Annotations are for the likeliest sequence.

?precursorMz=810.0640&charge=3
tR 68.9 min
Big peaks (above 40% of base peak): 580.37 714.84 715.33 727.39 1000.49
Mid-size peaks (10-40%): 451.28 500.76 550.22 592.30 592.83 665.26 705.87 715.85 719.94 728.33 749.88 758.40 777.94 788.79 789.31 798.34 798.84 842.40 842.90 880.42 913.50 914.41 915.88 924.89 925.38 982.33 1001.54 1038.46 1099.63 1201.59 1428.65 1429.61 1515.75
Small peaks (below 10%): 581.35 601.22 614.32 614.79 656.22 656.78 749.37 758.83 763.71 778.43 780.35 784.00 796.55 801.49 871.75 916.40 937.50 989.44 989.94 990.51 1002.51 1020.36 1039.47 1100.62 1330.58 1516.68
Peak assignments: 451.28 y1 +K[TMTpro]; 580.37 y2 +E; 727.39 y3 +M[Oxidation]; 913.50 y4 +W; 1000.49 y5 +S; 500.76 y5²⁺; 1099.63 y6 +V; 614.79 y7²⁺ +Q; 880.42 b5; 937.50 b6 +G; 1038.46 b7 +T; 1201.59 b8 +Y; 601.22 b8²⁺; 665.26 b9²⁺ +Q; 1428.65 b10 +V; 714.84 b10²⁺; 1515.75 b11 +S; 758.40 b11²⁺; 925.38 b13²⁺ +WM[Oxidation]; 989.44 b14²⁺ +E; 592.30 b8-H2O²⁺; 705.87 b10-H2O²⁺; 749.37 b11-H2O²⁺; 842.40 b12-H2O²⁺; 915.88 b13-H2O²⁺; 581.35 y2 iso1; 728.33 y3 iso1; 914.41 y4 iso1; 1001.54 y5 iso1; 1039.47 b7 iso1; 1100.62 y6 iso1; 1429.61 b10 iso1; 1516.68 b11 iso1
Peptide call: [TMTpro]-GTC[Carbamidomethyl]EQGTYQVSWM[Oxidation]EK[TMTpro] [very high]
Mods: a TMTpro tag on the N-terminus, carbamidomethylation on C3, oxidation on M13 and a TMTpro tag on K15
Calculated monoisotopic mass: 2427.1696 Da
Intensity explained: 64%
Backbone bonds with an ion: 10 of 14
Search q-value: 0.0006
Stretches of unproven order: G1-Q5

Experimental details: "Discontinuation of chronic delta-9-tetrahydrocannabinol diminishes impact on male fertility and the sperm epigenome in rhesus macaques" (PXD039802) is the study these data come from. This one is from Macaca mulatta. Proteolysis was carried out with trypsin. Acquired on Orbitrap Fusion. Fragments were measured at unit resolution, so match them within 0.5 m/z.